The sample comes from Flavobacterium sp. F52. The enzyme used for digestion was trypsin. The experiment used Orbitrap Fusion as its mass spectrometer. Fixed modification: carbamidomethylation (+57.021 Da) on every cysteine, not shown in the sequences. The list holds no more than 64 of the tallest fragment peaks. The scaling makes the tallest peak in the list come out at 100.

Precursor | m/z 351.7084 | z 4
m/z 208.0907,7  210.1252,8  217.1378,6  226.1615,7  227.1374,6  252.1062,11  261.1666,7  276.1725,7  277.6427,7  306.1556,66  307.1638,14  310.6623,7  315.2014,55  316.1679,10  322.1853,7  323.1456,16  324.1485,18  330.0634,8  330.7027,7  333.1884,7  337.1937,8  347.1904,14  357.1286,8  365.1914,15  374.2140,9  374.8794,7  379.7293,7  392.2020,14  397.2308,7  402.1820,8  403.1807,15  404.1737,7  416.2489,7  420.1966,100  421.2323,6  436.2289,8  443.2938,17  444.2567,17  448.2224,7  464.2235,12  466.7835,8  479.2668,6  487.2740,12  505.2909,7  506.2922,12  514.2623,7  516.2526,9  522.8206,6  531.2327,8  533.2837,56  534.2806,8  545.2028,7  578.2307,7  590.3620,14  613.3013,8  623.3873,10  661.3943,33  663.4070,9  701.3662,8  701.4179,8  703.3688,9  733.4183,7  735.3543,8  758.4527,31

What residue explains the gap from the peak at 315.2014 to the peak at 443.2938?
Between the peaks lies a gap of 128.0924, matching lysine (K), for which the residue mass is 128.0950.

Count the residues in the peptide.
The peptide has 13 residues.

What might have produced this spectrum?
IPAHNIPAFKPAK
Match confidence: 99%
Not ruled out: n/a

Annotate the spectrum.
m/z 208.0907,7[none]  210.1252,8[b4²⁺]  217.1378,6[none]  226.1615,7[none]  227.1374,6[none]  252.1062,11[none]  261.1666,7[none]  276.1725,7[none]  277.6427,7[none]  306.1556,66[int(PAH)]  307.1638,14[none]  310.6623,7[none]  315.2014,55[y3]  316.1679,10[none]  322.1853,7[none]  323.1456,16[int(AHN)]  324.1485,18[none]  330.0634,8[none]  330.7027,7[none]  333.1884,7[none]  337.1937,8[none]  347.1904,14[none]  357.1286,8[none]  365.1914,15[int(HNI)]  374.2140,9[none]  374.8794,7[y10³⁺]  379.7293,7[y7²⁺]  392.2020,14[none]  397.2308,7[none]  402.1820,8[none]  403.1807,15[none]  404.1737,7[none]  416.2489,7[none]  420.1966,100[int(PAHN)]  421.2323,6[none]  436.2289,8[int(AHNI)]  443.2938,17[y4]  444.2567,17[int(PAFK)]  448.2224,7[none]  464.2235,12[none]  466.7835,8[none]  479.2668,6[none]  487.2740,12[none]  505.2909,7[none]  506.2922,12[none]  514.2623,7[none]  516.2526,9[b5-NH3]  522.8206,6[none]  531.2327,8[none]  533.2837,56[b5]  534.2806,8[none]  545.2028,7[none]  578.2307,7[none]  590.3620,14[y5]  613.3013,8[none]  623.3873,10[none]  661.3943,33[y6]  663.4070,9[none]  701.3662,8[none]  701.4179,8[none]  703.3688,9[none]  733.4183,7[none]  735.3543,8[none]  758.4527,31[y7]

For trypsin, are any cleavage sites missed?
None were missed.